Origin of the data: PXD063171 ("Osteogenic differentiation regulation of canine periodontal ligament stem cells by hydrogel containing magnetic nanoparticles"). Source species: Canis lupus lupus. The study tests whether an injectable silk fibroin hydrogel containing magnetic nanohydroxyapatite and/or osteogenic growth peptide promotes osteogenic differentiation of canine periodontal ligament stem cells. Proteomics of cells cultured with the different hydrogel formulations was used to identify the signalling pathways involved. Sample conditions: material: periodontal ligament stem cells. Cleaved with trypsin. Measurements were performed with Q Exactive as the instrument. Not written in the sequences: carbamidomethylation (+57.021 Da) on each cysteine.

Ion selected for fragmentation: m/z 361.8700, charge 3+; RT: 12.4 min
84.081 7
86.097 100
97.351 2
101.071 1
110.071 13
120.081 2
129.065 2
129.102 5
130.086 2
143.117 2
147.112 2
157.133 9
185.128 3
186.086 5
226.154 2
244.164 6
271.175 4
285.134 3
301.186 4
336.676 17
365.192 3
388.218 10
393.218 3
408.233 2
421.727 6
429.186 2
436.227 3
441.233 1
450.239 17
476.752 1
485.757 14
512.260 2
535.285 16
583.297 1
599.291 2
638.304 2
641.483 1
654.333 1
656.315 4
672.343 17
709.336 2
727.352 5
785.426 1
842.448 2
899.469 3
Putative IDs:
1) IAGGLHFSGPK (confidence 0.99)
Precursor error: +0.8 ppm | Backbone bonds with an ion: 10 of 10 | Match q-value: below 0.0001 | Species: Canis lupus | Measured neutral mass: 1082.588 Da | Order not shown by the fragments: none
Fragment ions: 84.08 = imm K-NH3; 86.10 = imm L/I; 101.07 = int AG-CO; 110.07 = imm H; 120.08 = imm F; 129.07 = int AG; 129.10 = y1-H2O; 130.09 = y1-NH3; 147.11 = y1; 157.13 = a2; 185.13 = b2; 186.09 = int AGG; 226.15 = y2-H2O; 244.16 = y2; 285.13 = int HF; 301.19 = y3; 336.68 = y6++; 365.19 = int GGLH; 388.22 = y4; 393.22 = y7++; 421.73 = y8++; 429.19 = int HFSG; 441.23 = y9-H2O++; 450.24 = y9++; 476.75 = y10-H2O++; 485.76 = y10++; 535.29 = y5; 654.33 = y6-H2O; 672.34 = y6; 785.43 = y7; 842.45 = y8; 899.47 = y9